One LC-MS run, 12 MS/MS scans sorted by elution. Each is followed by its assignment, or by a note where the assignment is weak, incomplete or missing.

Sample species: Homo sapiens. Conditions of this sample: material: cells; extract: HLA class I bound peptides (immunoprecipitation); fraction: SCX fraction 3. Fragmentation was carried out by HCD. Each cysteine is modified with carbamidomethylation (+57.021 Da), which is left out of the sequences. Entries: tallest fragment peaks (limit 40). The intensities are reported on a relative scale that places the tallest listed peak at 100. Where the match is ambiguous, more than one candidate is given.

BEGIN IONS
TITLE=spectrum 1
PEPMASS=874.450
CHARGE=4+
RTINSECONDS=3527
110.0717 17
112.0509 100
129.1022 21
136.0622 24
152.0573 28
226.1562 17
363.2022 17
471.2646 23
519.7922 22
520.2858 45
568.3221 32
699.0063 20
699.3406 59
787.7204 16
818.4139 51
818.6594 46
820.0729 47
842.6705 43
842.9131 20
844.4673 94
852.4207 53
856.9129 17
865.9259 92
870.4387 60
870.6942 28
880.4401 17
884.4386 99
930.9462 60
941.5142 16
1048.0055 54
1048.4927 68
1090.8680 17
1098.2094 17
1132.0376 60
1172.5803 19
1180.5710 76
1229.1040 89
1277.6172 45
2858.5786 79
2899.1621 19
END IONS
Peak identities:
m/z 880.44: y8
m/z 930.95: y16²⁺
m/z 1048.01: y18²⁺
m/z 699.01: y18³⁺
m/z 1132.04: y20²⁺
m/z 1180.57: y21²⁺
m/z 1229.10: y22²⁺
m/z 1277.62: y23²⁺
m/z 884.44: y24³⁺
m/z 226.16: b2
m/z 844.47: b8
m/z 941.51: b9
m/z 471.26: b9²⁺
m/z 519.79: b10²⁺
m/z 568.32: b11²⁺
m/z 129.10: y1-H2O
m/z 363.20: int(PPPA)
m/z 110.07: immonium H
Leading candidate: KPPPAPQQPPPPPAPHPQQHPQQHPQN(deam)QAHGK
Probability: 35%
Next best: KPPPAPQQPPPPPAPHPQQHPQQHPQNQ(deam)AHGK (confidence 25%); KPPPAPQQPPPPPAPHPQQHPQQHPQ(deam)NQAHGK (confidence 25%)

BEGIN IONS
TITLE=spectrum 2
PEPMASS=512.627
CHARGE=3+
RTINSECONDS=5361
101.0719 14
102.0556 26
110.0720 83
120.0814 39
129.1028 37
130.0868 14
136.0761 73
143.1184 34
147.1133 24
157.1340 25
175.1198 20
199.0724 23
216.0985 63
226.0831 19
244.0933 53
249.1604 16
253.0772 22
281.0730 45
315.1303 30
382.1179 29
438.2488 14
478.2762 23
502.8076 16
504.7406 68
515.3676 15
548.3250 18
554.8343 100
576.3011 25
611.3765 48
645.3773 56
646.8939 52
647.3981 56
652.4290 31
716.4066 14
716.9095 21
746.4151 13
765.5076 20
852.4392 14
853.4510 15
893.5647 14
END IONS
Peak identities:
m/z 147.11: y1
m/z 515.37: y4
m/z 652.43: y5
m/z 765.51: y6
m/z 893.56: y7
m/z 554.83: y9²⁺
m/z 611.38: y10²⁺
m/z 646.89: y11²⁺
m/z 244.09: b2
m/z 315.13: b3
m/z 129.10: y1-H2O
m/z 130.09: y1-NH3
m/z 502.81: y8-NH3²⁺
m/z 226.08: b2-H2O
m/z 216.10: a2
m/z 478.28: int(QLHV)
m/z 101.07: immonium Q
m/z 102.06: immonium E
m/z 110.07: immonium H
m/z 647.40: y11²⁺ 13C
Leading candidate: NEAISQQLHVLRK
Probability: 99%
PTMs: none | Theoretical neutral mass: 1534.8580 Da | Bonds covered: 8 of 12 | Source protein: Ectopic P granules protein 5 homolog (EPG5, Q9HCE0) | Order not shown by the fragments: N1-E2, S5-Q6, V10-R12

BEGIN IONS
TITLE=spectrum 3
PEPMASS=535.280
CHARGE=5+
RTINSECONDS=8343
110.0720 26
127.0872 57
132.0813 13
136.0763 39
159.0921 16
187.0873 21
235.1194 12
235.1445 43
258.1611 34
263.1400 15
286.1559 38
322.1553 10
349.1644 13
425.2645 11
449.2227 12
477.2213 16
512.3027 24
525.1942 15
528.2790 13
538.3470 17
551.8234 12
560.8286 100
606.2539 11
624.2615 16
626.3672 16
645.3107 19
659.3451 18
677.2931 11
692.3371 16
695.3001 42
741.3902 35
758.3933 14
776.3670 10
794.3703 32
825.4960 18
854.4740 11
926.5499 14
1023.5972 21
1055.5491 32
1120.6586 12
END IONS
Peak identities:
m/z 425.26: y3
m/z 538.35: y4
m/z 825.50: y7
m/z 926.55: y8
m/z 1023.60: y9
m/z 512.30: y9²⁺
m/z 1120.66: y10
m/z 560.83: y10²⁺
m/z 854.47: y16²⁺
m/z 525.19: b4
m/z 624.26: b5
m/z 695.30: b6
m/z 794.37: b7
m/z 692.34: b13²⁺
m/z 551.82: y10-H2O²⁺
m/z 606.25: b5-H2O
m/z 677.29: b6-H2O
m/z 235.12: int(PH)
m/z 349.16: int(PHN)
m/z 110.07: immonium H
Leading candidate: EEHEVAVLGAPHNPAPPTSTVIHIR picked at isotope +1
Probability: 75%
Next best: EEHEVAVLGAPHN(deam)PAPPTSTVIHIR (confidence 15%)
Source protein: Interferon-induced transmembrane protein 3 (IFITM3, Q01628)

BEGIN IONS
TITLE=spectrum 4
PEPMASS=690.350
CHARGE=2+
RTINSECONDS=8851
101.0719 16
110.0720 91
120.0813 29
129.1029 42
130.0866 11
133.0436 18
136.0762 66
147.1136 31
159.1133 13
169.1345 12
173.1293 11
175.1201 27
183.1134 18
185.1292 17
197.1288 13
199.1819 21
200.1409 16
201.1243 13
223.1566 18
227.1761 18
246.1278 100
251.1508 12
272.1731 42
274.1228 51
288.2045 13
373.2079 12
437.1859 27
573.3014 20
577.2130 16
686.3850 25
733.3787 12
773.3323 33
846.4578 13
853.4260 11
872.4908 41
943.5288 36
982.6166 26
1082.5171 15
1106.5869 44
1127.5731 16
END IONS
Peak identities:
m/z 175.12: y1
m/z 272.17: y2
m/z 573.30: y5
m/z 686.39: y6
m/z 872.49: y8
m/z 943.53: y9
m/z 1106.59: y10
m/z 274.12: b2
m/z 437.19: b3
m/z 133.04: a1
m/z 246.13: a2
m/z 136.08: immonium Y
Leading candidate: CLYASVLTAQ(deam)PR
Probability: 99%
PTMs: deamidation on Q10 | Theoretical neutral mass: 1378.6915 Da | Bonds covered: 7 of 11 | Source protein: Elongation factor 2 (EEF2, P13639) | Order not shown by the fragments: C1-L2, S5-V6, T8-Q10

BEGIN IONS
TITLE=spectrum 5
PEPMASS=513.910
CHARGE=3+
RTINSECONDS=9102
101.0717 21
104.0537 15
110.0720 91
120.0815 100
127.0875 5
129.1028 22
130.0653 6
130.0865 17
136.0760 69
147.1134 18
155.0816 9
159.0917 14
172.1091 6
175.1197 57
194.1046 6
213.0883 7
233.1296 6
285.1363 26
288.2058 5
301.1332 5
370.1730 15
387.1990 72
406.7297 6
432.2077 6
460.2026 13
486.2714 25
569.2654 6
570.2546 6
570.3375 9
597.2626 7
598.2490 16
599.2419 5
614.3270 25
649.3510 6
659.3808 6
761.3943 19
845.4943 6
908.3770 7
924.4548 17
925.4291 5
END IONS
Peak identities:
m/z 175.12: y1
m/z 387.20: y3
m/z 194.10: y3²⁺
m/z 486.27: y4
m/z 614.33: y5
m/z 761.39: y6
m/z 924.45: y7
m/z 370.17: y3-NH3
m/z 460.20: b4-H2O
m/z 597.26: b5-H2O
m/z 598.25: b5-NH3
m/z 908.38: b7-NH3
m/z 101.07: a1
m/z 172.11: a2
m/z 213.09: int(PD)
m/z 285.14: int(FH)
m/z 104.05: immonium M
m/z 110.07: immonium H
m/z 120.08: immonium F
m/z 136.08: immonium Y
Leading candidate: QAMFHYFQVPDR picked at isotope +1
Probability: 90%
PTMs: none | Theoretical neutral mass: 1537.7136 Da | Bonds covered: 6 of 11 | Source protein: N-acetyl-D-glucosamine kinase (NAGK, Q9UJ70) | Order not shown by the fragments: Q1-H5, P10-D11

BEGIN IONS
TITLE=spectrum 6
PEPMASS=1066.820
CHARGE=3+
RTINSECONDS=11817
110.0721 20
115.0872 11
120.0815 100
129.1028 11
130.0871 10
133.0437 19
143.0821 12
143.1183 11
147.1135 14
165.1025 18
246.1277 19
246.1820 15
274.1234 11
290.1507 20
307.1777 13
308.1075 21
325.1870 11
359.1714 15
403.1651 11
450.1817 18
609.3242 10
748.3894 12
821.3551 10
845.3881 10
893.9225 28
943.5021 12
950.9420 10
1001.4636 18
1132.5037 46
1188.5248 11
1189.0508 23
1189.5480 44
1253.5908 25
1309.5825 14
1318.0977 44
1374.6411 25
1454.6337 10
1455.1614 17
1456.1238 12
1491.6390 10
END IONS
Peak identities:
m/z 147.11: y1
m/z 246.18: y2
m/z 609.32: y5
m/z 1188.52: y9
m/z 845.39: y13²⁺
m/z 893.92: y14²⁺
m/z 950.94: y15²⁺
m/z 1001.46: y16²⁺
m/z 1132.50: y18²⁺
m/z 1189.05: y19²⁺
m/z 1253.59: y20²⁺
m/z 1318.10: y21²⁺
m/z 1374.64: y22²⁺
m/z 1454.63: y23²⁺
m/z 143.08: b2
m/z 290.15: b3
m/z 450.18: b4
m/z 821.36: b7
m/z 129.10: y1-H2O
m/z 130.09: y1-NH3
m/z 1309.58: y21-NH3²⁺
m/z 1491.64: b13-NH3
m/z 115.09: a2
m/z 246.13: int(CL-CO)
m/z 274.12: int(CL)
m/z 308.11: int(FC)
m/z 403.17: int(CLE)
m/z 110.07: immonium H
m/z 120.08: immonium F
m/z 133.04: immonium C(cam)
m/z 1189.55: y19²⁺ 13C
Leading candidate: AAFCLEELMMTNPHNHLYCQQYAEVK picked at isotope +1
Probability: 90%
PTMs: only the fixed ones | Theoretical neutral mass: 3196.4239 Da | Bonds covered: 15 of 25 | Source protein: ER membrane protein complex subunit 2 (EMC2, Q15006) | Order not shown by the fragments: H14-L17, Y18-Q21, Y22-E24

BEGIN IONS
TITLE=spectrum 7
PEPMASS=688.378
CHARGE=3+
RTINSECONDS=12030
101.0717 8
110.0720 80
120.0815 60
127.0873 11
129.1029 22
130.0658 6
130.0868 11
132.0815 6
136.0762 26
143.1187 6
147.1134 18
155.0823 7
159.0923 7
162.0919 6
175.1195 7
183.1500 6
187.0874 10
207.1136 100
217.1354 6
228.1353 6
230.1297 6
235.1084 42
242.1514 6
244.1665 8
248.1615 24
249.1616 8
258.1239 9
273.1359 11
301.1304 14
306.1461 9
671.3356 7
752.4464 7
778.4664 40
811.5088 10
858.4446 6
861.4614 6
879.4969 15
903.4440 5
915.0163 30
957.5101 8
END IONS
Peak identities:
m/z 147.11: y1
m/z 248.16: y2
m/z 778.47: y14²⁺
m/z 879.50: y16²⁺
m/z 915.02: y17²⁺
m/z 235.11: b2
m/z 306.15: b3
m/z 129.10: y1-H2O
m/z 130.09: y1-NH3
m/z 230.13: y4-NH3²⁺
m/z 207.11: a2
m/z 242.15: int(AVA)
m/z 120.08: immonium F
m/z 136.08: immonium Y
Leading candidate: SFASDPILYRPVAVALDTK
Probability: 90%
PTMs: none | Theoretical neutral mass: 2062.1099 Da | Bonds covered: 5 of 18 | Source protein: Pyruvate kinase PKM (PKM, P14618) | Order not shown by the fragments: S1-F2, S4-D5, P6-D17

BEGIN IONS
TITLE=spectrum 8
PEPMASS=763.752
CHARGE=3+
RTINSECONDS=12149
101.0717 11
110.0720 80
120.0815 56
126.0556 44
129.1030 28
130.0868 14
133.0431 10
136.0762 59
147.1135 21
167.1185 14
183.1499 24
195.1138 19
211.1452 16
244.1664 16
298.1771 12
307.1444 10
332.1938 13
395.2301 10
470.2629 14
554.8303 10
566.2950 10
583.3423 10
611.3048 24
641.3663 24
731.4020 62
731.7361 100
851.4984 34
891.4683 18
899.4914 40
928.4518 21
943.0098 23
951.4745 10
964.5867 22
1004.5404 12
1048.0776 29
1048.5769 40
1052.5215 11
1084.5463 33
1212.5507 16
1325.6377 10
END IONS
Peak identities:
m/z 147.11: y1
m/z 332.19: y3
m/z 928.45: y8
m/z 1084.55: y10
m/z 611.30: y11²⁺
m/z 899.49: y17²⁺
m/z 943.01: y18²⁺
m/z 1048.08: y20²⁺
m/z 731.40: y21³⁺
m/z 195.11: b2
m/z 129.10: y1-H2O
m/z 130.09: y1-NH3
m/z 167.12: a2
m/z 183.15: int(PL-CO)
m/z 211.15: int(PL)
m/z 298.18: int(PLS)
m/z 395.23: int(PPLS)
m/z 101.07: immonium Q
m/z 110.07: immonium H
m/z 120.08: immonium F
m/z 136.08: immonium Y
m/z 731.74: y21³⁺ 13C
m/z 1048.58: y20²⁺ 13C
Leading candidate: PPPLSPPVLGLHGVTFGYQGQK
Probability: 90%
PTMs: none | Theoretical neutral mass: 2288.2317 Da | Bonds covered: 9 of 21 | Source protein: ATP-binding cassette sub-family F member 1 (ABCF1, Q8NE71) | Order not shown by the fragments: P3-L4, P6-L11, G13-V14, T15-Q19, G20-Q21

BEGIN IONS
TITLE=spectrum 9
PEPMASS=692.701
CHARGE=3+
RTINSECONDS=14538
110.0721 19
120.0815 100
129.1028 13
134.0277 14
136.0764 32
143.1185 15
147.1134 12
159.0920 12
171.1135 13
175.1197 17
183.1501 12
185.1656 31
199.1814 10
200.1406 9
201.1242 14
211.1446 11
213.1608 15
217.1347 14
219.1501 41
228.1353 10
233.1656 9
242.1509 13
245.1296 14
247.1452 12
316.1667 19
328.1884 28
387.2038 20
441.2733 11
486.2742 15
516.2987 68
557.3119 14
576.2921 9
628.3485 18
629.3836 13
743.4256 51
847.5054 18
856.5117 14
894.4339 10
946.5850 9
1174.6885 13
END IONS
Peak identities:
m/z 175.12: y1
m/z 516.30: y4
m/z 629.38: y5
m/z 743.43: y6
m/z 856.51: y7
m/z 247.15: b2
m/z 219.15: a2
m/z 242.15: int(AAV)
m/z 316.17: int(PFA)
m/z 387.20: int(PFAA)
m/z 486.27: int(PFAAV)
m/z 557.31: int(PFAAVA)
m/z 120.08: immonium F
Leading candidate: FVPFAAVAAANCINIPLMR picked at isotope +1
Probability: 50%
Next best: FVPFAAVAAAN(deam)CINIPLMR (confidence 40%)

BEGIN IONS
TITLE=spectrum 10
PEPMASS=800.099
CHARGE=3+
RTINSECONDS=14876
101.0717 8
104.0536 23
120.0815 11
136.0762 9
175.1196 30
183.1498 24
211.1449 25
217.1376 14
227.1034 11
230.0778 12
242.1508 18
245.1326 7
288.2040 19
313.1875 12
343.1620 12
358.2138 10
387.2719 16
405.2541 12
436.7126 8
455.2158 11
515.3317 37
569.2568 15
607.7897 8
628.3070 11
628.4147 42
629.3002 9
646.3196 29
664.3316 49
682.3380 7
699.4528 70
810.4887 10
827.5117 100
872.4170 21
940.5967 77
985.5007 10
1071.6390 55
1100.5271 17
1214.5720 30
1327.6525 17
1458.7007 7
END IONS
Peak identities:
m/z 175.12: y1
m/z 288.20: y2
m/z 387.27: y3
m/z 515.33: y4
m/z 628.41: y5
m/z 699.45: y6
m/z 827.51: y7
m/z 940.60: y8
m/z 1071.64: y9
m/z 211.14: b2
m/z 358.21: b3
m/z 646.32: b6
m/z 872.42: b8
m/z 985.50: b9
m/z 1100.53: b10
m/z 1214.57: b11
m/z 1327.65: b12
m/z 1458.70: b13
m/z 810.49: y7-NH3
m/z 628.31: b6-H2O
m/z 629.30: b6-NH3
m/z 183.15: a2
m/z 217.14: int(LM-CO)
m/z 227.10: int(PE)
m/z 230.08: int(DN)
m/z 242.15: int(IQ)
m/z 245.13: int(LM)
m/z 313.19: int(IQA)
m/z 343.16: int(LDN)
m/z 455.22: int(PELD)
m/z 569.26: int(PELDN)
m/z 682.34: int(PELDNL)
m/z 101.07: immonium Q
m/z 104.05: immonium M
m/z 120.08: immonium F
Leading candidate: PLFSSNPELDNLMIQAIQVLR
Probability: 99%
PTMs: none | Theoretical neutral mass: 2397.2726 Da | Bonds covered: 16 of 20 | Order not shown by the fragments: P1-L2, S4-N6, P7-E8

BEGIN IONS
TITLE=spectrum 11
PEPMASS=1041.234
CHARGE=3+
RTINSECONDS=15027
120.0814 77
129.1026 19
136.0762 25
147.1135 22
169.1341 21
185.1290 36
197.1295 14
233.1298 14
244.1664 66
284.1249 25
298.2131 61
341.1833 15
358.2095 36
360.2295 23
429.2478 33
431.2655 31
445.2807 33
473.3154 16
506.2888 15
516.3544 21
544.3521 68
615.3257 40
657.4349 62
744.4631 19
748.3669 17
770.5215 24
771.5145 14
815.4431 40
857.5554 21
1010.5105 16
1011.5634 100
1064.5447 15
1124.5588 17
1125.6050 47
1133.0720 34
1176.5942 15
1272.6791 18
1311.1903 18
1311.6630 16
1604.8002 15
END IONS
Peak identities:
m/z 147.11: y1
m/z 244.17: y2
m/z 358.21: y3
m/z 429.25: y4
m/z 615.33: y5
m/z 815.44: y7
m/z 1011.56: y9
m/z 506.29: y9²⁺
m/z 1125.61: y10
m/z 1272.68: y11
m/z 1604.80: y15
m/z 1133.07: y21²⁺
m/z 1176.59: y22²⁺
m/z 185.13: b2
m/z 298.21: b3
m/z 445.28: b4
m/z 544.35: b5
m/z 657.43: b6
m/z 770.52: b7
m/z 857.56: b8
m/z 129.10: y1-H2O
m/z 341.18: y3-NH3
m/z 1124.56: y21-NH3²⁺
m/z 516.35: a5
m/z 169.13: int(PV-CO)
m/z 197.13: int(PV)
m/z 360.23: int(LFV)
m/z 473.32: int(LLFV)
m/z 120.08: immonium F
m/z 136.08: immonium Y
Leading candidate: ALLFVLLSPVGPYFSSGTFNPVSLWANPK
Probability: 99%
PTMs: none | Theoretical neutral mass: 3120.6688 Da | Bonds covered: 17 of 28 | Source protein: Branched-chain-amino-acid aminotransferase, cytosolic (BCAT1, P54687) | Order not shown by the fragments: A1-L2, P9-F14, S15-T18, P21-V22, S23-L24

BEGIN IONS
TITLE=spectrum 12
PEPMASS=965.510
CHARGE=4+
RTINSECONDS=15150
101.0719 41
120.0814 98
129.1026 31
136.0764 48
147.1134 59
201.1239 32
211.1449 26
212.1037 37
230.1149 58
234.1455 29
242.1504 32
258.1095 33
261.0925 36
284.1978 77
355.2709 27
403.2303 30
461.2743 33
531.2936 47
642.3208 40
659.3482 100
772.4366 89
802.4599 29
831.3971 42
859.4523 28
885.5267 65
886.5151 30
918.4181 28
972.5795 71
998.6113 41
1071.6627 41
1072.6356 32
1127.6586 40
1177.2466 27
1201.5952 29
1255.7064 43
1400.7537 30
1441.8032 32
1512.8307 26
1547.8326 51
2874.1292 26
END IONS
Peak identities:
m/z 147.11: y1
m/z 403.23: y3
m/z 531.29: y4
m/z 659.35: y5
m/z 772.44: y6
m/z 885.53: y7
m/z 998.61: y8
m/z 1127.66: y9
m/z 1255.71: y10
m/z 1441.80: y12
m/z 1512.83: y13
m/z 261.09: b2
m/z 831.40: b8
m/z 918.42: b9
m/z 129.10: y1-H2O
m/z 642.32: y5-NH3
m/z 201.12: int(LS)
m/z 212.10: int(QT-H2O)
m/z 230.11: int(QT)
m/z 242.15: int(QL)
m/z 258.11: int(QE)
m/z 101.07: immonium Q
Leading candidate: MEAGLSELSGSVAQTVTQLQTTLASVQELLIQQQQK picked at isotope +1
Probability: 80%